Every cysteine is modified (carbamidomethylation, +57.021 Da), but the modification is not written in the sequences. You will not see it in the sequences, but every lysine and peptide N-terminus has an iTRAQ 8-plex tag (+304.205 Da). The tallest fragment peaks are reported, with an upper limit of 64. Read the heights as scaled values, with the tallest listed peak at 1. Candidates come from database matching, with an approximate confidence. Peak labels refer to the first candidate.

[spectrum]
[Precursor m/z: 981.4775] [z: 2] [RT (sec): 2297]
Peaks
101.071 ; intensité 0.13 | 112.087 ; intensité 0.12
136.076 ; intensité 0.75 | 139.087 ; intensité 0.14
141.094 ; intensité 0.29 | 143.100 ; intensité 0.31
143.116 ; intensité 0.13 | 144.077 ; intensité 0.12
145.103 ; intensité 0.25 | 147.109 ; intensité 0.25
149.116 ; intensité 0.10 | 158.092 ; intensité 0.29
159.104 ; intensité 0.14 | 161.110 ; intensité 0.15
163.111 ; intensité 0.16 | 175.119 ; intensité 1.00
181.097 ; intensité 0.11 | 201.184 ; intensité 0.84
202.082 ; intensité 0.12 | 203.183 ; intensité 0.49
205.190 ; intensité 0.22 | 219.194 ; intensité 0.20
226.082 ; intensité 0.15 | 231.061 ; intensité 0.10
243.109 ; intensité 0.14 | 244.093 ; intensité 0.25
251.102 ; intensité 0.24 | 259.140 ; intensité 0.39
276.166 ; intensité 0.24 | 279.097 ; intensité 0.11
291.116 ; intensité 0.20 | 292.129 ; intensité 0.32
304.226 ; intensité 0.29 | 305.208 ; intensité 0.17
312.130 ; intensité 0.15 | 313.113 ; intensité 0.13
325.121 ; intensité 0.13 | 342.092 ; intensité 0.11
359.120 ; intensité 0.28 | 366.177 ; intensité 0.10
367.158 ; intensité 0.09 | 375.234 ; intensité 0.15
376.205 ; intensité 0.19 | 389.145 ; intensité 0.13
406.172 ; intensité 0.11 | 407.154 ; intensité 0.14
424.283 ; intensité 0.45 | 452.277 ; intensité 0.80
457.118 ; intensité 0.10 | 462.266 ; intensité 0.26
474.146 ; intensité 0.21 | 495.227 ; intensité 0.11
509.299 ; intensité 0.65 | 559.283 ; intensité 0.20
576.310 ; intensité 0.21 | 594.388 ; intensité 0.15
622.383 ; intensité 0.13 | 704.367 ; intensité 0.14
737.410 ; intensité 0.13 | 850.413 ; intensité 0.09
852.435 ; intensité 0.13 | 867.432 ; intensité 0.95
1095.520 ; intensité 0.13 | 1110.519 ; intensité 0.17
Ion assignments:
m/z 175.119: y1
m/z 276.166: y2
m/z 375.234: y3
m/z 462.266: y4
m/z 576.310: y5
m/z 704.367: y6
m/z 867.432: y7
m/z 1110.519: y9
m/z 452.277: b1
m/z 509.299: b2
m/z 622.383: b3
m/z 737.410: b4
m/z 852.435: b5
m/z 1095.520: b7
m/z 158.092: y1-NH3
m/z 259.140: y2-NH3
m/z 559.283: y5-NH3
m/z 850.413: y7-NH3
m/z 424.283: a1
m/z 594.388: a3
m/z 202.082: int(NS)
m/z 231.061: int(DD)
m/z 243.109: int(QN)
m/z 244.093: int(DQ)
m/z 251.102: int(DY-CO)
m/z 279.097: int(DY)
m/z 292.129: int(YQ)
m/z 359.120: int(DDQ)
m/z 406.172: int(YQN)
m/z 407.154: int(QDY)
m/z 474.146: int(DDQD)
m/z 101.071: Q immonium
m/z 112.087: R-NH3 immonium
m/z 136.076: Y immonium
m/z 305.208: tag ion
Top hit: FGIDDQDYQNSVTR, probability 99%
Elemental formula: C77[13C]7H128N23[15N]O30
Monoisotopic mass: 1960.9433 Da
Precursor error: -1.5 ppm
Intensity explained: 63%
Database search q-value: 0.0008
From protein: Phosphatidylinositol 5-phosphate 4-kinase type-2 beta (Pip4k2b, O88377)
Residues: 110-123
Order not fixed by the main ion series: Q6-D7

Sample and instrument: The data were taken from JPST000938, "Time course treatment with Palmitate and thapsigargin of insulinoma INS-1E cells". Species: Rattus rattus. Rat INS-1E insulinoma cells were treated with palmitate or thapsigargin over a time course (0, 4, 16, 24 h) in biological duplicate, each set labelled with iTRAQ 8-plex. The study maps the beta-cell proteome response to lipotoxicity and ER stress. Sample details: material: INS-1E insulinoma cells; strain: INS-1E. Peptides were generated by digestion with trypsin. Instrument and fragmentation method: LTQ Orbitrap Velos, HCD.